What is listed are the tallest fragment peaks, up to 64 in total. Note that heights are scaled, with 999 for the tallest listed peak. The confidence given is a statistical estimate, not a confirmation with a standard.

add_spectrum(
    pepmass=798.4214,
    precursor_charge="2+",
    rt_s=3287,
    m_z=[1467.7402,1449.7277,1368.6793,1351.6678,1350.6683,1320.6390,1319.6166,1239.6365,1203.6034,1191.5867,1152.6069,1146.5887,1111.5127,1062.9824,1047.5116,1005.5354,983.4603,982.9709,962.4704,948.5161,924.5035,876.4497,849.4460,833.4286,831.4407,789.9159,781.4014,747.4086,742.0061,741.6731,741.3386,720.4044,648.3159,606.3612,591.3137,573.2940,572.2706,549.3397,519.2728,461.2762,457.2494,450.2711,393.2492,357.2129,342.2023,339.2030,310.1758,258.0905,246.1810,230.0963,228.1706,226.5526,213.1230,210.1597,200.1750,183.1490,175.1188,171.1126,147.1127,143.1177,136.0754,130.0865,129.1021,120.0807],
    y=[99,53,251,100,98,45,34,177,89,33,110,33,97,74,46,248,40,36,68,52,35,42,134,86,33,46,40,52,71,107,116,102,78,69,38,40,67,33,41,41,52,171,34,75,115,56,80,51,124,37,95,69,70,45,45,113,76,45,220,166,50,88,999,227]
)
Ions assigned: 147.1127 = y1 +K, 246.1810 = y2 +V, 393.2492 = y3 +F, 450.2711 = y4 +G, 549.3397 = y5 +V, 606.3612 = y6 +G, 720.4044 = y7 +N, 849.4460 = y8 +E, 948.5161 = y9 +V, 1005.5354 = y10 +G, 1152.6069 = y11 +F, 1239.6365 = y12 +S, 1368.6793 = y13 +E, 1467.7402 = y14 +V, 228.1706 = b2 +KV, 357.2129 = b3 +E, 591.3137 = b5 +SF, 747.4086 = b7 +GV, 876.4497 = b8 +E, 1047.5116 = b10 +NG, 1146.5887 = b11 +V, 1203.6034 = b12 +G, 1350.6683 = b13 +F, 1449.7277 = b14 +V, 129.1021 = y1-H2O, 130.0865 = y1-NH3, 831.4407 = y8-H2O, 210.1597 = b2-H2O, 339.2030 = b3-H2O, 200.1750 = a2, 789.9159 = parent-NH3^2+, 120.0807 = imm. F, 1351.6678 = b13 iso1
Shortlist:
1) KVESFGVENGVGFVK	almost certain
Calculated mass: 1594.8355 Da | Explained intensity: 66% | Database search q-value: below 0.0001 | Taxon: Fervidobacterium pennivorans | Precursor neutral mass: 1594.828 Da

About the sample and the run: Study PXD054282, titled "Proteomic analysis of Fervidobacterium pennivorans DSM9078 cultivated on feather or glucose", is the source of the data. The biological source of the sample is Fervidobacterium pennivorans DSM 9078. Sample conditions: strain: DSM 9078; genome: CP003260. Enzyme: trypsin. MS/MS acquired on Orbitrap Exploris 480.